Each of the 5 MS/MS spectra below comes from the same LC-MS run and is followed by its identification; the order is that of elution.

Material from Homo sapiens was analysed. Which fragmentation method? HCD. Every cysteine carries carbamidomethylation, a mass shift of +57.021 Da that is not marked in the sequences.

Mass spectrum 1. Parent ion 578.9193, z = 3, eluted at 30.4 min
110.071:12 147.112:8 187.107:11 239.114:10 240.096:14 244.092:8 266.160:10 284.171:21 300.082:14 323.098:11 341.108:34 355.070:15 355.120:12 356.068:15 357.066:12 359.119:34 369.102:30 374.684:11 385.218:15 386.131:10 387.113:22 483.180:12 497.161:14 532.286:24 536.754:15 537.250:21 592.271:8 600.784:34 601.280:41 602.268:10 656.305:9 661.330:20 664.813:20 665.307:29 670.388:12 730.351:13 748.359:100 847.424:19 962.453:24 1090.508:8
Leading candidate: [+43.0058]-SEEQQQDVSEFTHK - 90%
Precursor neutral mass: 1733.736 Da
Stretches of unproven order: S1-Q5
Fragment ions:
748.359	y6
601.280	y10-NH3^2
600.784	y10-H2O^2
665.307	y11-NH3^2
962.453	y8
532.286	y4
537.250	y9-NH3^2
284.171	y2
661.330	y5
664.813	y11-H2O^2
847.424	y7
385.218	y3
536.754	y9-H2O^2
730.351	y6-H2O
110.071	imm(H)
374.684	y6^2
187.107	VS internal
266.160	y2-H2O
239.114	TH internal
147.112	y1
244.092	QD internal
1090.508	y9

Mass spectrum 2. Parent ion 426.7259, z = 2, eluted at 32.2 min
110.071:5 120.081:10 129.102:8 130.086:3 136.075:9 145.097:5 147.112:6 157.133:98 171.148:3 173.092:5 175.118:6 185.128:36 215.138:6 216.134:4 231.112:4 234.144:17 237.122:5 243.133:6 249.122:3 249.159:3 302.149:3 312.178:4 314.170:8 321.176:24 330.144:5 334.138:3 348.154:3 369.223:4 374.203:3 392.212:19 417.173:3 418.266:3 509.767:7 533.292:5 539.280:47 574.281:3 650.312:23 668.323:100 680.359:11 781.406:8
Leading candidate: ALEFASSK - 99%
Precursor neutral mass: 851.437 Da
Stretches of unproven order: none
Fragment ions:
668.323	y6
157.133	a2
539.280	y5
185.128	b2
321.176	y3
650.312	y6-H2O
392.212	y4
234.144	y2
120.081	imm(F)
781.406	y7
314.170	b3
129.102	y1-H2O
147.112	y1
215.138	LE-CO internal
243.133	LE internal
330.144	EFA-H2O internal
216.134	y2-H2O
374.203	y4-H2O
130.086	y1-NH3
348.154	EFA internal

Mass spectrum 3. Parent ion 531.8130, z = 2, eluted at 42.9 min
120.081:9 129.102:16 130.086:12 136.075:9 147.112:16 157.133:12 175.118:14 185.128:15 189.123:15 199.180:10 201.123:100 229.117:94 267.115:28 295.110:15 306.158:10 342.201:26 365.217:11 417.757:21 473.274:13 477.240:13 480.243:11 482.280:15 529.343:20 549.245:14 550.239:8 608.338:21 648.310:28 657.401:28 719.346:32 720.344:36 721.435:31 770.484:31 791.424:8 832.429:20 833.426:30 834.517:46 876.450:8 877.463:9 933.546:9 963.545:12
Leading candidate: VEILKDAFK - 99%
Precursor neutral mass: 1061.611 Da
Stretches of unproven order: A7-F8
Fragment ions:
201.123	a2
229.117	b2
342.201	b3
417.757	y7^2
608.338	y5
129.102	y1-H2O
147.112	y1
482.280	y8^2
473.274	y8-H2O^2
963.545	y8
130.086	y1-NH3
480.243	y4
365.217	y3
120.081	imm(F)

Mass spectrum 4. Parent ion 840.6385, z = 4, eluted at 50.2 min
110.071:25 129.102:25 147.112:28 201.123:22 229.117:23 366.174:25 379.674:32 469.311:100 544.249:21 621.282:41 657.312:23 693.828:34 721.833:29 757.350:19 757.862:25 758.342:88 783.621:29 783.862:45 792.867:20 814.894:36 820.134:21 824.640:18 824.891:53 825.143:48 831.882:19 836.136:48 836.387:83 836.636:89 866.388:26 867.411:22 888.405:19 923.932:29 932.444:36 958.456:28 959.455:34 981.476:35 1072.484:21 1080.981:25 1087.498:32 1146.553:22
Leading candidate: VNGFKDLHECLEAAM[+15.9949]IEGEIESLHSENSGK - 90%
Precursor neutral mass: 3358.525 Da
Stretches of unproven order: V1-L11, I16-E17, G18-I20, S22-L23, S25-G29
Fragment ions:
836.636	prec-NH3^4 isotope
758.342	y7
836.387	prec-NH3^4
824.891	prec-CH4SO^4 isotope
836.136	prec-H2O^4
825.143	prec-CH4SO^4 2nd isotope
783.862	b14-H2O^2
621.282	y6
814.894	y15^2
693.828	y13^2
959.455	y18^2
379.674	y7^2
1087.498	y10
923.932	y17^2
721.833	b12^2
147.112	y1
958.456	y9
866.388	b15^2
366.174	DLH internal
110.071	imm(H)
129.102	y1-H2O
657.312	b11^2
229.117	DL internal
201.123	SL internal
544.249	y10^2
792.867	b14^2
888.405	y16^2
757.350	b13^2
824.640	prec-CH4SO^4

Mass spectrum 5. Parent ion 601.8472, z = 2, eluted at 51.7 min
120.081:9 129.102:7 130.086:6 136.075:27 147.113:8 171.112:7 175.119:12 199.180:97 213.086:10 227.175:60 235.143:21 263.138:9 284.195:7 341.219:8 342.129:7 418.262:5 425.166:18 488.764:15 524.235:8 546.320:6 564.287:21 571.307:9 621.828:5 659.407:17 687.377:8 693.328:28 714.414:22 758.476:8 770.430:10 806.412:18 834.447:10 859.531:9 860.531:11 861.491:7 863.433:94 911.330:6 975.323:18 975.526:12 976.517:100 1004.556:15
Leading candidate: LIIGLENFQR - 99%
Precursor neutral mass: 1201.680 Da
Stretches of unproven order: N7-Q9
Fragment ions:
976.517	y8
199.180	a2
863.433	y7
227.175	b2
693.328	y5
564.287	y4
806.412	y6
488.764	y8^2
175.119	y1
120.081	imm(F)
171.112	IG internal
284.195	IIG internal